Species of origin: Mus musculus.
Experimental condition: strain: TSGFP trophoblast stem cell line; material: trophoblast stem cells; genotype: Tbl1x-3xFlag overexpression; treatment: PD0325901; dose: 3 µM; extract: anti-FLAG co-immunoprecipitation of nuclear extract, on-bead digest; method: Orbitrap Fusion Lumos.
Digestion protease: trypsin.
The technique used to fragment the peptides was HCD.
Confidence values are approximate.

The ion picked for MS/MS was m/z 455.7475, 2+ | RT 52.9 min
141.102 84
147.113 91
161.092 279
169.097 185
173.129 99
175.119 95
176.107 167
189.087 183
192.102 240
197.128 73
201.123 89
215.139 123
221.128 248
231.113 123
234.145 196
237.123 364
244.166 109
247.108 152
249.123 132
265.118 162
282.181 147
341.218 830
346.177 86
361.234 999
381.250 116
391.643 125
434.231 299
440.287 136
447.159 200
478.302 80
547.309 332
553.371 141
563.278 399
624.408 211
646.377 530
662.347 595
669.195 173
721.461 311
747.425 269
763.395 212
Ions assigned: 147.113 is y1 +K, 234.145 is y2 +S, 547.309 is y5 +LAE, 646.377 is y6 +V, 747.425 is y7 +T, 265.118 is b2 +YT, 247.108 is b2-H2O, 346.177 is b3-H2O, 237.123 is a2
Peptide candidates: {"YTVLAESK": "high, 99%"}
Modifications: none
Theoretical neutral mass: 909.4807 Da
Error: -0.3 ppm
Probably co-isolated: TSPAIVPPK (2+, m/z 455.27): 189.087 is b2, 244.166 is y2, 341.218 is y3, 440.287 is y4, 553.371 is y5, 624.408 is y6, 721.461 is y7